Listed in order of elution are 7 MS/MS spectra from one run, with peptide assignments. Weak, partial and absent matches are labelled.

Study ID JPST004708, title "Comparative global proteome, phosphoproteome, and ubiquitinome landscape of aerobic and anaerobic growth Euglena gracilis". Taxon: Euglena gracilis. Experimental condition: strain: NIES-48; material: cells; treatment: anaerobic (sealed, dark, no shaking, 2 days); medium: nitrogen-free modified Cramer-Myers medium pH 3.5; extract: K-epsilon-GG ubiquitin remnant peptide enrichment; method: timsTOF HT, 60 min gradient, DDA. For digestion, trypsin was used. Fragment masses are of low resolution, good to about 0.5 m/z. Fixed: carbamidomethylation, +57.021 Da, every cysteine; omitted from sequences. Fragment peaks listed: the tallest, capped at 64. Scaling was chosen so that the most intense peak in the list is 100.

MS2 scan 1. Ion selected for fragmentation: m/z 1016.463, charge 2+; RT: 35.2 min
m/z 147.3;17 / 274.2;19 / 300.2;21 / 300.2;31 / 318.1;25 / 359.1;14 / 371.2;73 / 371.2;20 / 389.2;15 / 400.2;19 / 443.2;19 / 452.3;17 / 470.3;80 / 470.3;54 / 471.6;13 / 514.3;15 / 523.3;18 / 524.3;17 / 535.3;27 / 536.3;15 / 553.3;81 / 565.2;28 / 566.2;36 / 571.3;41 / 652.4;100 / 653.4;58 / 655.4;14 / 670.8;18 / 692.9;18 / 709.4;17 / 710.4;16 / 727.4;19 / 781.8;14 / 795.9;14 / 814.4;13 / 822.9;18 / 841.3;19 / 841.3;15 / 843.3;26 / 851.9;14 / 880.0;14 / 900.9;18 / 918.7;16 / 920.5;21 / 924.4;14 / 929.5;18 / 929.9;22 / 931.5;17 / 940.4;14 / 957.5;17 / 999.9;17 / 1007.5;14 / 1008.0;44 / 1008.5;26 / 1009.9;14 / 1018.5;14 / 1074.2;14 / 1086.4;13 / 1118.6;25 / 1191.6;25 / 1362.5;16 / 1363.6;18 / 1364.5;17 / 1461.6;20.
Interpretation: SVLAVTVGSDYVM[+15.9949]ESCNGK
Certainty: 99%
Modified residues: oxidation on M13
Molecular formula: C84H138N22O32S2
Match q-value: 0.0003
Protein match: 60S large subunit ribosomal protein uL10 (A0A7L5NT17)
Identified fragments: 652.4 b7-18; 553.3 b6-18; 470.3 b5; 371.2 b4; 571.3 b6; 300.2 b3; 565.2 y5; 318.1 y3; 1191.6 b12; 1461.6 y13; 727.4 b8; 841.3 y7; 929.5 b10; 709.4 b8-18; 452.3 b5-18; 1362.5 y12; 781.8 y14^2; 1007.5 p-18^2; 940.4 y8; 814.4 b9

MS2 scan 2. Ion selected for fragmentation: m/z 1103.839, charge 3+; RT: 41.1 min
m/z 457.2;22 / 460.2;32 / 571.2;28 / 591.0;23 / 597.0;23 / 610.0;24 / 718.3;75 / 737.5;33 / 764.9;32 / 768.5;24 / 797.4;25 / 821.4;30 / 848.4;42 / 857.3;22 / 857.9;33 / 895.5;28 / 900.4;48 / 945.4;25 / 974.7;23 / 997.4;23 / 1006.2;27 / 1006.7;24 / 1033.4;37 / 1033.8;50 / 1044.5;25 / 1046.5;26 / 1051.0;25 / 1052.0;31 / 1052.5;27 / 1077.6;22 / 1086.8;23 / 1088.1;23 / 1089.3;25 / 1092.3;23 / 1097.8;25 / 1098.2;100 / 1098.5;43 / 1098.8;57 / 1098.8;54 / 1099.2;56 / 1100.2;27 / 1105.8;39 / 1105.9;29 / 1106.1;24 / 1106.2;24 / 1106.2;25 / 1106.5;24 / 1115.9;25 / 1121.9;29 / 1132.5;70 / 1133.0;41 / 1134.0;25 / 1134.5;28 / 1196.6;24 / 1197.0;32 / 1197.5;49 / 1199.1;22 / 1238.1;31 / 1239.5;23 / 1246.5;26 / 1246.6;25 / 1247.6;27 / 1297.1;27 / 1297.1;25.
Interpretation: VLDENFTVQYGTM[+15.9949]TTTHSYTGDQMILDGR
Certainty: 80%
Lower-ranked matches: VLDENFTVQYGTMTTTHSYTGDQM[+15.9949]ILDGR - 5%
Identified fragments, assuming the first: 1098.2 p-18^3; 718.3 b6; 1132.5 y20^2; 848.4 y15^2; 1105.8 y10; 1033.4 y27^3; 460.2 y4; 571.2 b5; 1297.1 y23^2; 1046.5 b9; 1246.5 y22^2; 797.4 y14^2; 1051.0 y19^2; 1196.6 y21^2; 1239.5 b22^2; 457.2 b4

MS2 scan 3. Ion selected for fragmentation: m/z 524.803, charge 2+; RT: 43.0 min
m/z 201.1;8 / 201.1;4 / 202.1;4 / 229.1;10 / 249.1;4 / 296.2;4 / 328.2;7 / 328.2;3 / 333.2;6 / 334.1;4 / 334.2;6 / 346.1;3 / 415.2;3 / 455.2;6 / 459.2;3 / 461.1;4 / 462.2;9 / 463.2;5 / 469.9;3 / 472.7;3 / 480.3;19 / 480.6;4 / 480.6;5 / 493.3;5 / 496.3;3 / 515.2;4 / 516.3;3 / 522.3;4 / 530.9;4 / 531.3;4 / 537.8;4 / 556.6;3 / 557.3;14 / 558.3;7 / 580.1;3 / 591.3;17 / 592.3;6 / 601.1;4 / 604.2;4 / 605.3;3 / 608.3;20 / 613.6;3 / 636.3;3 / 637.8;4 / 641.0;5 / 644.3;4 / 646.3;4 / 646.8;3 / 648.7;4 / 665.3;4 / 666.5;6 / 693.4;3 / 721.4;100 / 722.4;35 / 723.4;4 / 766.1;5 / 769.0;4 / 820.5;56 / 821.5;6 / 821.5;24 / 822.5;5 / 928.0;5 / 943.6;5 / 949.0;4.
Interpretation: DLVLQFSVK
Certainty: 99%
Modified residues: none
Molecular formula: C49H81N11O14
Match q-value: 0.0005
Protein match: Calreticulin (Q9ZNY3)
Identified fragments: 721.4 y6; 820.5 y7; 722.4 y6 isotope; 608.3 y5; 480.3 y4; 591.3 y5-17; 229.1 b2; 462.2 y4-18; 201.1 a2; 328.2 b3; 592.3 y5-17 isotope; 821.5 y7 isotope; 333.2 y3

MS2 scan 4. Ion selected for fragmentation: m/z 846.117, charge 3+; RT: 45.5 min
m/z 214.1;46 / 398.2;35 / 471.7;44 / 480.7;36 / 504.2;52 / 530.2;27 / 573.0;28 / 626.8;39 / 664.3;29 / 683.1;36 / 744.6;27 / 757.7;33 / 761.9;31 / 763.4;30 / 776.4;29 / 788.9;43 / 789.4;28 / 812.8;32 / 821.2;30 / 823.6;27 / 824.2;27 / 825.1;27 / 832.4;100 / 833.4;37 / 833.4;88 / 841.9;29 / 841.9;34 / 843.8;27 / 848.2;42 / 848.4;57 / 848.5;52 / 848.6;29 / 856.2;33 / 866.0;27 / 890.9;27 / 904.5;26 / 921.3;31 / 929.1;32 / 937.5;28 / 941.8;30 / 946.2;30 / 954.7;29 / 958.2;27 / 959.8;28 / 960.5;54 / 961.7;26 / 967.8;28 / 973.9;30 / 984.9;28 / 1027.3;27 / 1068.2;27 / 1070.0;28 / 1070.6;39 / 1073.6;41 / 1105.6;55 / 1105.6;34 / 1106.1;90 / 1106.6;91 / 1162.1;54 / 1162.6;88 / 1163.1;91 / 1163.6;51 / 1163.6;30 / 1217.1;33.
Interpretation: NVIACAILHAQGSQLQSQIDTIR
Certainty: 90%
Modified residues: only the fixed ones
Molecular formula: C107H182N34O35S
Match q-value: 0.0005
Protein match: H/ACA ribonucleoprotein complex subunit 2 (Q4VG17)
Identified fragments: 832.4 y7; 1106.1 y20^2; 1162.1 y21^2; 960.5 y8; 504.2 y4; 214.1 b2; 788.9 b15^2; 1073.6 y9; 1070.6 y19^2; 833.4 y7 isotope; 480.7 y8^2; 398.2 b4; 841.9 y15^2; 954.7 y17^2; 664.3 y12-18^2; 530.2 a5; 843.8 b16-18^2; 961.7 y8 isotope

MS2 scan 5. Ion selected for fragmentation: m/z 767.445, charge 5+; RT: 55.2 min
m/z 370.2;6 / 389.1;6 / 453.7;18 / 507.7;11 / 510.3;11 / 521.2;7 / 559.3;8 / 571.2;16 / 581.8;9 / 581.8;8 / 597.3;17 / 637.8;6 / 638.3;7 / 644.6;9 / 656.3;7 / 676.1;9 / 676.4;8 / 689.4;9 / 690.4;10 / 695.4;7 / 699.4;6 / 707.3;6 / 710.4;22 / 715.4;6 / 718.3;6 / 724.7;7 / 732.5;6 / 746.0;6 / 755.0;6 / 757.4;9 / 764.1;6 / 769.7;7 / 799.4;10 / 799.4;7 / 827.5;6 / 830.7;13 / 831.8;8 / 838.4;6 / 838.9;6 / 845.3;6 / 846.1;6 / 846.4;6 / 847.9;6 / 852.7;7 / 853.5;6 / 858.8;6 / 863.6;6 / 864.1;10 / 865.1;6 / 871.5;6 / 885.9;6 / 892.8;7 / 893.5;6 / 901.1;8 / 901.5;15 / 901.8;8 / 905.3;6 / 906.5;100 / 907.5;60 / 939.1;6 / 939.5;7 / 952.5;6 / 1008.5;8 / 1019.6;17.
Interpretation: TQKVEIEDAFILLCQKKVSTIQQILPVLEHIAK
Certainty: 90%
Modified residues: only the fixed ones
Molecular formula: C174H294N44O50S
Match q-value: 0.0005
Protein match: Chaperonin CPN60, mitochondrial (HSP60, Q39727)
Identified fragments: 906.5 y8; 907.5 y8 isotope; 710.4 y6; 453.7 y8^2; 1019.6 y9; 597.3 y5; 901.5 b23^3; 507.7 b9^2; 510.3 y9^2; 581.8 b10^2; 699.4 b6

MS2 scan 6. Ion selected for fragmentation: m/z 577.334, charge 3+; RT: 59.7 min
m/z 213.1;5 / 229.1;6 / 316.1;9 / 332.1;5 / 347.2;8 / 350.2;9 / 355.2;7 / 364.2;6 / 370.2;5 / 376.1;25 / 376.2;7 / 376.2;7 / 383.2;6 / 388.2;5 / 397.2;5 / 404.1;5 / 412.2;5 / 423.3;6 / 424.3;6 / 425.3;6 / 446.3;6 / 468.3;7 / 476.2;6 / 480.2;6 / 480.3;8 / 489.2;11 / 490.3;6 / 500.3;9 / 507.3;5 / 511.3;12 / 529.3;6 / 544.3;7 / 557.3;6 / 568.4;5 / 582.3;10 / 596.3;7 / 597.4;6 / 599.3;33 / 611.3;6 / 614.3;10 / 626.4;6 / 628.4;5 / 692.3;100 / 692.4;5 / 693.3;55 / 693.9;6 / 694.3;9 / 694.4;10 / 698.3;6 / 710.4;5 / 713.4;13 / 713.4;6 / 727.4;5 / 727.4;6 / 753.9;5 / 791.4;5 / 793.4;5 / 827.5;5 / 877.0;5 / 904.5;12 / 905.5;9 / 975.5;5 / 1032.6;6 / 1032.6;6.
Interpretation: LAMLAVVGALVPDYLGK
Certainty: 99%
Modified residues: none
Molecular formula: C81H136N18O21S
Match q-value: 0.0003
Identified fragments: 692.3 y6; 599.3 b6; 511.3 b11-18^2 or b11-17^2; 904.5 y8; 582.3 b6-17; 500.3 b5; 316.1 b3; 905.5 y8 isotope; 347.2 y6^2; 480.3 y4; 1032.6 y10; 568.4 b12^2; 975.5 y9; 791.4 y7

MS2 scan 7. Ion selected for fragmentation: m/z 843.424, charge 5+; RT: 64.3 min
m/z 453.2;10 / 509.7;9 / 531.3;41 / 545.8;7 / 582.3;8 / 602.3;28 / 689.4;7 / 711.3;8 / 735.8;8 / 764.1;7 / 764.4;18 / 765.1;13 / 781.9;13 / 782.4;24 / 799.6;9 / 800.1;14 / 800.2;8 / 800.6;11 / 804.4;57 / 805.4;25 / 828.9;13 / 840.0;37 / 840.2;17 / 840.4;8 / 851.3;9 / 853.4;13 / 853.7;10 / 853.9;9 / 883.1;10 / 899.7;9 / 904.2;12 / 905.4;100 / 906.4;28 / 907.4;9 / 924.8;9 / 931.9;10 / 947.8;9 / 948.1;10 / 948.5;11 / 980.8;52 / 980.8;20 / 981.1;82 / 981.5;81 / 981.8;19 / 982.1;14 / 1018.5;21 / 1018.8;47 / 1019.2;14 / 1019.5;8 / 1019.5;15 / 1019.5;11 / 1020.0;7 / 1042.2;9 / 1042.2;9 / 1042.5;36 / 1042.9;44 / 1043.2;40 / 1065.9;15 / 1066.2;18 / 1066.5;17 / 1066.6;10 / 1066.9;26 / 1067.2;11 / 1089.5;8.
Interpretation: LFDRWDAHYGFGNIAVIATNIEHEAVLAAITDSAWVAR
Certainty: 90%
Modified residues: none
Molecular formula: C193H286N52O55
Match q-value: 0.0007
Protein match: Ubiquinol-cytochrome-c reductase complex core protein 2, mitochondrial (P43265)
Identified fragments: 905.4 y8; 981.1 b26^3; 804.4 y7; 1018.8 b27^3; 531.3 y4; 840.0 p-18^5; 1042.5 b28^3; 602.3 y5; 906.4 y8 isotope; 805.4 y7 isotope; 1018.5 y9; 931.9 b16^2; 453.2 y8^2 or b7^2; 509.7 y9^2; 1089.5 y10; 689.4 y6; 545.8 y10^2